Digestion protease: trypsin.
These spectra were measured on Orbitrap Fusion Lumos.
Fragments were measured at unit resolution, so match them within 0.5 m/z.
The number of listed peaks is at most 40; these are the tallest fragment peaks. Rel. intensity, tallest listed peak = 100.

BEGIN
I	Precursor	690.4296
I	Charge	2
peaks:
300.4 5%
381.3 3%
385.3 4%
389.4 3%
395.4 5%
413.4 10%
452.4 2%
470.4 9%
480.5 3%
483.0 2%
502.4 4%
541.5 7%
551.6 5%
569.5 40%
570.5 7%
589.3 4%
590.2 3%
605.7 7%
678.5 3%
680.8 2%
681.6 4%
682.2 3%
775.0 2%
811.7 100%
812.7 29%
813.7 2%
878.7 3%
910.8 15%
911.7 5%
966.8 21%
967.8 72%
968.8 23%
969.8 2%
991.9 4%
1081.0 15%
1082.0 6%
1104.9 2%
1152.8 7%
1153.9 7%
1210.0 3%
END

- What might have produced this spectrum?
  VAELGVPLVIIEK
Match probability: 99%

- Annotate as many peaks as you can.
  b3+: 300.4
y3+: 389.4
b4-H2O+: 395.4
b4+: 413.4
b5-H2O+: 452.4
b5+: 470.4
y4+: 502.4
b6-H2O+: 551.6
b6+: 569.5
b6+ 13C: 570.5
y11++: 605.7
y7+: 811.7
y7+ 13C: 812.7
b9+: 878.7
y8+: 910.8
y8+ 13C: 911.7
y9+: 967.8
y9+ 13C: 968.8
b10+: 991.9
y10+: 1081.0
y10+ 13C: 1082.0
b11+: 1104.9
y11+: 1210.0

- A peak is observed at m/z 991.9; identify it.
  Ion b10+ is the peak at m/z 991.9: the first 10 residues (VAELGVPLVI), charge 1+.

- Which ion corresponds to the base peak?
  You are looking at y7+ at m/z 811.7, which corresponds to the last 7 residues (PLVIIEK), charge 1+.

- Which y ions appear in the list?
  y3, y4, y7, y8, y9, y10 and y11.

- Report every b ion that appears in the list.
  b3, b4, b5, b6, b9, b10 and b11.